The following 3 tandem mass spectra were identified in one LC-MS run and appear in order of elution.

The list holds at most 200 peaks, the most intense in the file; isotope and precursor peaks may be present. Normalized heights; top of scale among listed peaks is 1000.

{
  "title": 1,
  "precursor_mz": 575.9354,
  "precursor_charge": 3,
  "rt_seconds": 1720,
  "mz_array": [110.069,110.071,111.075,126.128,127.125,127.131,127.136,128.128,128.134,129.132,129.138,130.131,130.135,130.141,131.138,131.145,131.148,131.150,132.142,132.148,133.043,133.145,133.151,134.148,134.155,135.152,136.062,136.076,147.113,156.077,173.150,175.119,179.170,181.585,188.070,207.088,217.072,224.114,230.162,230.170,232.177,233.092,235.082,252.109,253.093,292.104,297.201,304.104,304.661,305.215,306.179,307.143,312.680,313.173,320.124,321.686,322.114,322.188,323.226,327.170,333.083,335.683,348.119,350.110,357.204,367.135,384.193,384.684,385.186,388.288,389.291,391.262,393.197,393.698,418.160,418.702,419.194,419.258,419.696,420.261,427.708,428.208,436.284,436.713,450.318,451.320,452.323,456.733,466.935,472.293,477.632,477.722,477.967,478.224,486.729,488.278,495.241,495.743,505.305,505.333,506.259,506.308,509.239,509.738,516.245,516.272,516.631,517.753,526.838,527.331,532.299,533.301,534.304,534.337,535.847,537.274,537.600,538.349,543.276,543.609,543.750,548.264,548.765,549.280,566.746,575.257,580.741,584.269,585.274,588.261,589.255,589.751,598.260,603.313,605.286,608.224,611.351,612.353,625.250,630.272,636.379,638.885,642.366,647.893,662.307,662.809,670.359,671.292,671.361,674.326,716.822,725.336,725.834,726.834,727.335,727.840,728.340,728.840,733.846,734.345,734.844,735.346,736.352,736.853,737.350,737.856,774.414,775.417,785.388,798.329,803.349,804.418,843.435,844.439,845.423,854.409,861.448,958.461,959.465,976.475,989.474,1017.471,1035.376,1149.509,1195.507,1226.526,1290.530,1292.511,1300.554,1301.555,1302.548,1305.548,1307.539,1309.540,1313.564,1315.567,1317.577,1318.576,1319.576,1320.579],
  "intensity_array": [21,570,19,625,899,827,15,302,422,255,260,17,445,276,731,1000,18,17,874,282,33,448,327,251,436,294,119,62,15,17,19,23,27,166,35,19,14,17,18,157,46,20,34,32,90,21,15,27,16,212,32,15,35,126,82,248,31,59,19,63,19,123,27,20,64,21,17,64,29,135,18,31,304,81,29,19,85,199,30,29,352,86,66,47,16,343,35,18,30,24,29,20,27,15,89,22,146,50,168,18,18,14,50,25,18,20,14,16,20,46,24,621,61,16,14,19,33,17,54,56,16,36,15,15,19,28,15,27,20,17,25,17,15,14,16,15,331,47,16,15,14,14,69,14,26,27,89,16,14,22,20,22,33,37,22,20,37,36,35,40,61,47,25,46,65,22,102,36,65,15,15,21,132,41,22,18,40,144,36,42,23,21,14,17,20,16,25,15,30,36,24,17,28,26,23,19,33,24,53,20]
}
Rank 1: [TMTpro]-NNHDS[Phospho]YC[Carbamidomethyl]K[TMTpro], secure
Labelled peaks:
y1 451.320
y2 611.351
y2^2 306.179
y3 774.414
y7 1307.539
b1 419.258
b2 533.301
b3 670.359
b3^2 335.683
b4 785.388
b4^2 393.197
y4-98 843.435
y5-98 958.461
y6-98^2 548.264
y7-98^2 605.286
b2-17 516.272
b3-17^2 327.170
b4-18^2 384.193
b4-17^2 384.684
b5-98 854.409
b5-98^2 427.708
b6-98 1017.471
b6-98^2 509.239
b7-98^2 589.255
a1 391.262
a2 505.305
a3 642.366
p-98^3 543.276
int NH-28 224.114
int NH 252.109
int HD 253.093
int NHD 367.135
immonium H 110.071
immonium C(cam) 133.043
immonium Y 136.076
cleaved tag 305.215
tag reporter 126.128
tag reporter 127.125
tag reporter 127.131
tag reporter 127.136
tag reporter 128.128
tag reporter 128.134
tag reporter 129.132
tag reporter 129.138
tag reporter 130.131
tag reporter 130.135
tag reporter 130.141
tag reporter 131.138
tag reporter 131.145
tag reporter 131.148
tag reporter 131.150
tag reporter 132.142
tag reporter 132.148
tag reporter 133.145
tag reporter 133.151
tag reporter 134.148
tag reporter 134.155
tag reporter 135.152
immonium H isotope 111.075
b4-17^2 isotope 385.186
b4^2 isotope 393.698
b1 isotope 420.261
b5-98^2 isotope 428.208
y1 isotope 452.323
a2 isotope 506.308
b6-98^2 isotope 509.738
b2 isotope 534.304
p-98^3 isotope 543.609
y6-98^2 isotope 548.765
y2 isotope 612.353
b3 isotope 671.361
y3 isotope 775.417
y4-98 isotope 844.439
y5-98 isotope 959.465

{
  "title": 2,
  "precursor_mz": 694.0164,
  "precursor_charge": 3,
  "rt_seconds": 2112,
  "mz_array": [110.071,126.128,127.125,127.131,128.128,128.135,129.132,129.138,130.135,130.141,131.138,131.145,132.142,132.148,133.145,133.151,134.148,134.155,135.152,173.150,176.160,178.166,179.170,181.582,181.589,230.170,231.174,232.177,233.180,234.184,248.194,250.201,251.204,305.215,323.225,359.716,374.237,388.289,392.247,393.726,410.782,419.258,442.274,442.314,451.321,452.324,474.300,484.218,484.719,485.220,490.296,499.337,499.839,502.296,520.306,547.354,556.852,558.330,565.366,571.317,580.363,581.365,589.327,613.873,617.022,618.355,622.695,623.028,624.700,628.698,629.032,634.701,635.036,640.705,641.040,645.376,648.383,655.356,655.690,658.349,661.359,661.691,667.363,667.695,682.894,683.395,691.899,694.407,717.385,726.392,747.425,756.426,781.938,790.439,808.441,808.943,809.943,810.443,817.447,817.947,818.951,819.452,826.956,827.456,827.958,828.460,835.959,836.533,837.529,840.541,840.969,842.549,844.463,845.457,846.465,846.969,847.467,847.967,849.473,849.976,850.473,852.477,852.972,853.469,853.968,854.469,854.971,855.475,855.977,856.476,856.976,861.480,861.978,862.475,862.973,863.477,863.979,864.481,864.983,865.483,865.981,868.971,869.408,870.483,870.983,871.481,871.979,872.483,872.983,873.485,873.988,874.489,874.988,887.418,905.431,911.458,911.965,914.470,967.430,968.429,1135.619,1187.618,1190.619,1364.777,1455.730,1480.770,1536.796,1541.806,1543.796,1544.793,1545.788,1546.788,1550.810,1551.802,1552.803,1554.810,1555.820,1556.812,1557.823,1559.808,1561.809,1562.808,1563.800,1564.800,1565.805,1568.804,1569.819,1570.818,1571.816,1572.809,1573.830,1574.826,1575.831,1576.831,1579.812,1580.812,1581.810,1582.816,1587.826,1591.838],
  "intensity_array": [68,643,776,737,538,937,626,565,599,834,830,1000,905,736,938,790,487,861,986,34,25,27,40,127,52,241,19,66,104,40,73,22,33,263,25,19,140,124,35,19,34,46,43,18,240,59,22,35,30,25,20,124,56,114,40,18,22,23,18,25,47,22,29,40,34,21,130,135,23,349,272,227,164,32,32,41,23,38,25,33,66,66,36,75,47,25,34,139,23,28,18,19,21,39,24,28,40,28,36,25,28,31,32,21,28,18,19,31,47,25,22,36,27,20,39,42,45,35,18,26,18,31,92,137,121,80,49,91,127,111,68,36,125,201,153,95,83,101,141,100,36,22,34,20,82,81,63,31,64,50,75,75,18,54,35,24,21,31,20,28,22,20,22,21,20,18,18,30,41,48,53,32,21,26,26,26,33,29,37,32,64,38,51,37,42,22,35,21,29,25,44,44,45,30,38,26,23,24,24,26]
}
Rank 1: [TMTpro]-SQS[Phospho]S[Phospho]NDNK[TMTpro]K[TMTpro], probable
Labelled peaks:
y1 451.321
y2^2 442.314
y3^2 499.337
y4^2 556.852
y5^2 613.873
b1 392.247
b2 520.306
y6-98^2 648.383
b2-18 502.296
b3-98 589.327
p-98^3 661.359
cleaved tag 305.215
tag reporter 126.128
tag reporter 127.125
tag reporter 127.131
tag reporter 128.128
tag reporter 128.135
tag reporter 129.132
tag reporter 129.138
tag reporter 130.135
tag reporter 130.141
tag reporter 131.138
tag reporter 131.145
tag reporter 132.142
tag reporter 132.148
tag reporter 133.145
tag reporter 133.151
tag reporter 134.148
tag reporter 134.155
tag reporter 135.152
y1 isotope 452.324
y3^2 isotope 499.839
p-98^3 isotope 661.691

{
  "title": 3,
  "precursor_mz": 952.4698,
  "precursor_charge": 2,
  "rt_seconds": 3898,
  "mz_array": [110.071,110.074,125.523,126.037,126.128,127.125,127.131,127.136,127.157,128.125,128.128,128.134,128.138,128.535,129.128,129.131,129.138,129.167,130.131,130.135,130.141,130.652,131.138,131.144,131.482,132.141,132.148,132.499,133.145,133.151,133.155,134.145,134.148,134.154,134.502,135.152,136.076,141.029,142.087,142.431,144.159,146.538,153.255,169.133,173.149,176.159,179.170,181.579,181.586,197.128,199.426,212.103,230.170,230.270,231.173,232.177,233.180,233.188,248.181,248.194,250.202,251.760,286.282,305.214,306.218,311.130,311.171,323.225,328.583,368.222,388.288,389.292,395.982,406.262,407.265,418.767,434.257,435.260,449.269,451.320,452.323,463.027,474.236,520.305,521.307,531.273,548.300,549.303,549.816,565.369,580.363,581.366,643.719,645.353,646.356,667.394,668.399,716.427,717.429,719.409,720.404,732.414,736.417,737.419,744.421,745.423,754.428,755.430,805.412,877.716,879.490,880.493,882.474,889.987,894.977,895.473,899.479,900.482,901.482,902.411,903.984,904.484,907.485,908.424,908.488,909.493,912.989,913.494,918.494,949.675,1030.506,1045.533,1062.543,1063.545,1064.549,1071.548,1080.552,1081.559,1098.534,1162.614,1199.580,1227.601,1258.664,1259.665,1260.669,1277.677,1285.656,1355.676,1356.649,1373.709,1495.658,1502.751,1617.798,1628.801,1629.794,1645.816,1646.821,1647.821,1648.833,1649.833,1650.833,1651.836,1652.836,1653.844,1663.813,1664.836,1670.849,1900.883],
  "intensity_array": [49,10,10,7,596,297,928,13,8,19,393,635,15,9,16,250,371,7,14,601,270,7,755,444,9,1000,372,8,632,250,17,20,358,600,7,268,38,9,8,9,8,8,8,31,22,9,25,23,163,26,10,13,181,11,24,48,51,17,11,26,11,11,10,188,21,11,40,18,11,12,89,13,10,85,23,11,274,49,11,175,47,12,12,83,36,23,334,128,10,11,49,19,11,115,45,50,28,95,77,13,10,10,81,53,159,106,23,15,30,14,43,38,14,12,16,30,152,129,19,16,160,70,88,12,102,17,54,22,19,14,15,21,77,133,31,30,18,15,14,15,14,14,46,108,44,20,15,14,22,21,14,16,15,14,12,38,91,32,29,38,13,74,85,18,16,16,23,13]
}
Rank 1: [TMTpro]-ENPVYYS[Phospho]SEK[TMTpro], secure
Labelled peaks:
y1 451.320
y2 580.363
y3 667.394
y8 1356.649
b1 434.257
b2 548.300
b3 645.353
b4 744.421
b5 907.485
y4-98 736.417
y5-98 899.479
y6-98 1062.543
y8-98 1258.664
b2-17 531.273
a1 406.262
a2 520.305
a4 716.427
a5 879.490
int NPV 311.171
int NPVY 474.236
immonium Y 136.076
cleaved tag 305.214
tag reporter 126.128
tag reporter 127.125
tag reporter 127.131
tag reporter 127.136
tag reporter 128.125
tag reporter 128.128
tag reporter 128.134
tag reporter 128.138
tag reporter 129.128
tag reporter 129.131
tag reporter 129.138
tag reporter 130.131
tag reporter 130.135
tag reporter 130.141
tag reporter 131.138
tag reporter 131.144
tag reporter 132.141
tag reporter 132.148
tag reporter 133.145
tag reporter 133.151
tag reporter 133.155
tag reporter 134.145
tag reporter 134.148
tag reporter 134.154
tag reporter 135.152
cleaved tag isotope 306.218
a1 isotope 407.265
b1 isotope 435.260
y1 isotope 452.323
a2 isotope 521.307
b2 isotope 549.303
y2 isotope 581.366
b3 isotope 646.356
y3 isotope 668.399
a4 isotope 717.429
y4-98 isotope 737.419
b4 isotope 745.423
a5 isotope 880.493
y5-98 isotope 900.482
y5-98 2nd isotope 901.482
b5 isotope 908.488
b5 2nd isotope 909.493

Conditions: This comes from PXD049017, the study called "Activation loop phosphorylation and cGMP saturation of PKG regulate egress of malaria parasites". Sample organism: Plasmodium falciparum 3D7. Protease used: trypsin. Measured on Orbitrap Eclipse (HCD).